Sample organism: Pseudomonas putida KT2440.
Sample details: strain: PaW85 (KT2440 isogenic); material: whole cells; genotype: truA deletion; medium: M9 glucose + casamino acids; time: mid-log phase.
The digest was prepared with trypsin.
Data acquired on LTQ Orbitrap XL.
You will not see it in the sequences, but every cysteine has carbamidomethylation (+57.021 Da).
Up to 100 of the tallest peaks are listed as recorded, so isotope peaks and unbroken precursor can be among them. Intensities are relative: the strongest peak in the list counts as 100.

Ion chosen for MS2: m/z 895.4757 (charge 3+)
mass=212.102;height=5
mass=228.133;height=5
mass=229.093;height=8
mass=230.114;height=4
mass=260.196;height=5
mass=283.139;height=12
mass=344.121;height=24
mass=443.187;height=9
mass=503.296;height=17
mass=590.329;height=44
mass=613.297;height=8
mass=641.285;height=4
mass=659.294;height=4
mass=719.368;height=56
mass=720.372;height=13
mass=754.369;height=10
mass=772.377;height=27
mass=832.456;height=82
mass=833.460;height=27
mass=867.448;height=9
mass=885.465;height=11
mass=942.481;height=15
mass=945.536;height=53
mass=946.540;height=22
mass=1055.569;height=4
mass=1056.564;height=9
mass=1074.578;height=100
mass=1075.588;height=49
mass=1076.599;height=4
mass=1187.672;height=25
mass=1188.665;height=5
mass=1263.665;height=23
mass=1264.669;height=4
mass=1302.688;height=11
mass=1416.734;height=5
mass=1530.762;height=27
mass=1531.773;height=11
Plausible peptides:
- AASAATGELIGLVNNDIEIIESGWLK - 99%
Matched intensity: 95%
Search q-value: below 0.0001
Protein match: Glycosyl transferase, group 2 family protein (PP_1792, Q88LY4)
Location: 583-608
Organism: Pseudomonas putida
Peak labels: y2 +LK = 260.20, y4 +GW = 503.30, y5 +S = 590.33, y6 +E = 719.37, y7 +I = 832.46, y8 +I = 945.54, y9 +E = 1074.58, y10 +I = 1187.67, y11 +D = 1302.69, y12 +N = 1416.73, y13 +N = 1530.76, b3 +AAS = 230.11, b8 = 659.29, b9 +L = 772.38, b10 +I = 885.47, b11 +G = 942.48, b12 +L = 1055.57, y9-H2O = 1056.56, b3-H2O = 212.10, b4-H2O = 283.14, b8-H2O = 641.29, b9-H2O = 754.37, b10-H2O = 867.45, internal-NN = 229.09, internal-NND = 344.12, internal-VNND = 443.19, y6 13C = 720.37, y7 13C = 833.46, y8 13C = 946.54, y9 13C = 1075.59, y9 13C2 = 1076.60, y10 13C = 1188.67, y13 13C = 1531.77